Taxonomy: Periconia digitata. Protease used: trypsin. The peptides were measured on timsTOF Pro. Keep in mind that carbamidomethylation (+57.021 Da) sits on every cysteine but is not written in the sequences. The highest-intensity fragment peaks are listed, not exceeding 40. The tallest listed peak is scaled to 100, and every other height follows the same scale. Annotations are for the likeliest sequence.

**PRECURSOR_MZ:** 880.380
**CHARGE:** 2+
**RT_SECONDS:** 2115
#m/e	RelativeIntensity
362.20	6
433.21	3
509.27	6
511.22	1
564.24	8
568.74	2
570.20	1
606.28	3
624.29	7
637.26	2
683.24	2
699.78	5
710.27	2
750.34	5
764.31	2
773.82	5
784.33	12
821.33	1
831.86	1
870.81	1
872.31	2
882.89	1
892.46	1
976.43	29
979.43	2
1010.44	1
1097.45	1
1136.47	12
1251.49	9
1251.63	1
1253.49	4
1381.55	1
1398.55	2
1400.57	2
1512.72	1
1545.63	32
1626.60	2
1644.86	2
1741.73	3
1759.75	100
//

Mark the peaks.
362.20 → b(3)
433.21 → y(3)
509.27 → b(4)
564.24 → y(4)
568.74 → y(9)(2+)
570.20 → internal FFDC
606.28 → b(5)-18
624.29 → b(5)
699.78 → y(11)(2+)
750.34 → y(6)
764.31 → y(12)-18(2+)
784.33 → b(6)
821.33 → y(13)-17(2+)
976.43 → y(8)
1010.44 → b(8)
1097.45 → b(9)
1136.47 → y(9)
1251.49 → y(10)
1381.55 → y(11)-17
1398.55 → y(11)
1545.63 → y(12)
1759.75 → precursor

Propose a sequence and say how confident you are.
TLFFDCPESVMEER, almost certain, 99%

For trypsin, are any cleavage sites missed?
It has none.

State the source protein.
Uridylate kinase (PDIGIT_LOCUS14908, A0A9W4URJ4), residues 132 to 145.